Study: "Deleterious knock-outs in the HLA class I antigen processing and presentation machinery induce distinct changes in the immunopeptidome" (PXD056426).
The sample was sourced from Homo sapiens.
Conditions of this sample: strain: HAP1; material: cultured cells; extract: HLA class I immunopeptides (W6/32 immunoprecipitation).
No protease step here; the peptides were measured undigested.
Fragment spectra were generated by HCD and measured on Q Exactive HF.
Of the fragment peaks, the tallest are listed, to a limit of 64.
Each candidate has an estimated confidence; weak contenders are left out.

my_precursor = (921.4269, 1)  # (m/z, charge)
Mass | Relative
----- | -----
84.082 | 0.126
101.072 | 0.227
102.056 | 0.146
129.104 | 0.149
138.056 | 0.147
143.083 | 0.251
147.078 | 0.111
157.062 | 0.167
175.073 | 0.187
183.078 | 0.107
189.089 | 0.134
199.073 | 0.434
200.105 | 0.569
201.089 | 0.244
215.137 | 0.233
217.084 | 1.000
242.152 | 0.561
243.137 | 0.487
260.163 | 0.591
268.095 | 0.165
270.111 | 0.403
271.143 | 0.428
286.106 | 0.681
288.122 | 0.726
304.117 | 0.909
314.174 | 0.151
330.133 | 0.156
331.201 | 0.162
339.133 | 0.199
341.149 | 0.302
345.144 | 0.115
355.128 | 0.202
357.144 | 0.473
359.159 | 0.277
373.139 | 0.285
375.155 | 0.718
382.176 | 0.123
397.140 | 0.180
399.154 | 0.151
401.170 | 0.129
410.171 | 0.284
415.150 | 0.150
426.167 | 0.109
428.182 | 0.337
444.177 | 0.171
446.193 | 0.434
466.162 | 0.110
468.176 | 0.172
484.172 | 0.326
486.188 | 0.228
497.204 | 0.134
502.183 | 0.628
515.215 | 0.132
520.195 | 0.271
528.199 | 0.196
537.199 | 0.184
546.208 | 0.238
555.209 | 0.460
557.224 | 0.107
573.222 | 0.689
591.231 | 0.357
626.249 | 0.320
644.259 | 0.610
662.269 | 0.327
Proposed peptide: SESSEAAQL
Est. probability: 99%
Chemical formula: C36H60N10O18 | Precursor mass error: +11.8 ppm | Cleavages seen: 5 of 8 | Precursor neutral mass: 920.420 Da
Fragment annotation: 101.072 [imm Q], 102.056 [imm E], 189.089 [a2], 217.084 [b2], 242.152 [y2-H2O], 260.163 [y2], 270.111 [internal-SEA-H2O], 271.143 [internal-AAQ], 288.122 [internal-SEA], 304.117 [b3], 331.201 [y3], 359.159 [internal-SEAA], 373.139 [b4-H2O], 375.155 [internal-SSEA], 502.183 [b5-H2O], 520.195 [b5], 573.222 [b6-H2O], 591.231 [b6], 644.259 [b7-H2O], 662.269 [b7]